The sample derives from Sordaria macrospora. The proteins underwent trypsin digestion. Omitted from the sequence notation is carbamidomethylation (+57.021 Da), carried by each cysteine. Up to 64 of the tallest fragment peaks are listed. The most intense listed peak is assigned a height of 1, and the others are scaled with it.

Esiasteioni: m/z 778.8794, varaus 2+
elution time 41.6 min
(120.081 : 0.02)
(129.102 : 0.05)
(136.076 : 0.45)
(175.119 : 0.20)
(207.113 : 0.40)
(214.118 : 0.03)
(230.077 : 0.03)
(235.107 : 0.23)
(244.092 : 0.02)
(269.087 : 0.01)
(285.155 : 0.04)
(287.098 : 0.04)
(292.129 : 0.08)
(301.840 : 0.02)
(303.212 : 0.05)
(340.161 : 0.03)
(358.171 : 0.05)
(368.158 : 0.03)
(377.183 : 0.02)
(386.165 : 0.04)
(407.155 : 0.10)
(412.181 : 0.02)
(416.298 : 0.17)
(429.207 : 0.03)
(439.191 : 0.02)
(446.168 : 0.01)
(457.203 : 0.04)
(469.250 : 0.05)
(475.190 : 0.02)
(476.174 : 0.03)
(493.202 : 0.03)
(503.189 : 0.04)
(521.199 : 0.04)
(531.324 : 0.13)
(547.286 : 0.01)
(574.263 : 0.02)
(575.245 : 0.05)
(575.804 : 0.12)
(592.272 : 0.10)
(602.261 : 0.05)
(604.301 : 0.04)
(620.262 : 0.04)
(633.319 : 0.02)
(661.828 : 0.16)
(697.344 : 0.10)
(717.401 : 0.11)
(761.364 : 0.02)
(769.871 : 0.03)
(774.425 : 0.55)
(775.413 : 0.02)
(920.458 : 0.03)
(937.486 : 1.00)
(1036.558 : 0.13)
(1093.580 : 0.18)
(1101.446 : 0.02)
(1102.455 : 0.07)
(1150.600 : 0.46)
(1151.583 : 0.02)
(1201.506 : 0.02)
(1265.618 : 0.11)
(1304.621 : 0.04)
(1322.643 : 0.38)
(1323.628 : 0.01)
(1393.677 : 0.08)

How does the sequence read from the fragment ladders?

A neutral mass of 1555.744 Da follows from the precursor at m/z 778.8794 with charge 2+.

y ladder, read from the C-terminal end, beginning with water plus a proton (19.018):
y1 175.119: +156.101 = R
y2 303.212: +128.093 = K
y3 416.298: +113.086 = L/I
y4 531.324: +115.026 = D
y5 717.401: +186.077 = W
y6 774.425: +57.024 = G
y7 937.486: +163.061 = Y
y8 1036.558: +99.072 = V
y9 1093.580: +57.022 = G
y10 1150.600: +57.020 = G
y11 1265.618: +115.018 = D
y12 1322.643: +57.025 = G
y13 1393.677: +71.034 = A
Subtracting the last y ion from MH+: 163.07 = Y

Starting from a proton (1.007), the b series reads from the N-terminus:
b2 235.107: +234.100 = a gap that could be A + Y, or F + S, or H + P
b3 292.129: +57.022 = G
b4 407.155: +115.026 = D
b(n) 521.199: +114.044 = perhaps N, or G + G
b(n) 620.262: +99.063 = V

Answer: the peptide is YAGDGGVYGWDLKR, with calculated mass 1555.742 Da. The mass differences alone cannot distinguish L from I.

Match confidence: secure, 99%
Peak annotations:
136.076	immonium Y
175.119	y1
207.113	a2
214.118	int GGV
230.077	int GDG
235.107	b2
244.092	int AGD
287.098	int GDGG
292.129	b3
303.212	y2
377.183	int GGVY
407.155	b4
416.298	y3
446.168	b5-H2O
469.250	y7^2
493.202	a6
503.189	b6-H2O
521.199	b6
531.324	y4
547.286	y9^2
575.804	y10^2
592.272	a7
602.261	b7-H2O
620.262	b7
633.319	y11^2
661.828	y12^2
697.344	y13^2
717.401	y5
769.871	p-H2O^2
774.425	y6
920.458	y7-NH3
937.486	y7
1036.558	y8
1093.580	y9
1150.600	y10
1265.618	y11
1304.621	y12-H2O
1322.643	y12
1393.677	y13